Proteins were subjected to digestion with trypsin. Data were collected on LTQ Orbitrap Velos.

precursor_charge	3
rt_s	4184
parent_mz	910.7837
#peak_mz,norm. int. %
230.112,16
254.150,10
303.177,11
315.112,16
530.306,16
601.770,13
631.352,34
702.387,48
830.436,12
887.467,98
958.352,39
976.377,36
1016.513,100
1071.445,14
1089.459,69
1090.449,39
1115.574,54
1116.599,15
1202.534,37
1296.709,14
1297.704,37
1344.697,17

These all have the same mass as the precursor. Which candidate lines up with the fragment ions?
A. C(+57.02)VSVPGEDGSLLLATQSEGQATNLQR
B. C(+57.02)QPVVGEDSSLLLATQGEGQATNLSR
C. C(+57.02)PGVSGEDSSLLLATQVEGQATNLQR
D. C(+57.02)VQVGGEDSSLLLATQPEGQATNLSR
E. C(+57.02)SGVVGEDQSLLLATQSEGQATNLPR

C.

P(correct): 0.99
Peak annotations: y2+ = 303.177 | y4+ = 530.306 | y5+ = 631.352 | y6+ = 702.387 | y7+ = 830.436 | y8+ = 887.467 | y9+ = 1016.513 | y10+ = 1115.574 | y12+ = 1344.697 | b3+ = 315.112 | b10+ = 976.377 | b11+ = 1089.459 | b12+ = 1202.534 | b10-H2O+ = 958.352 | b11-H2O+ = 1071.445 | TQ internal = 230.112 | PGV internal = 254.150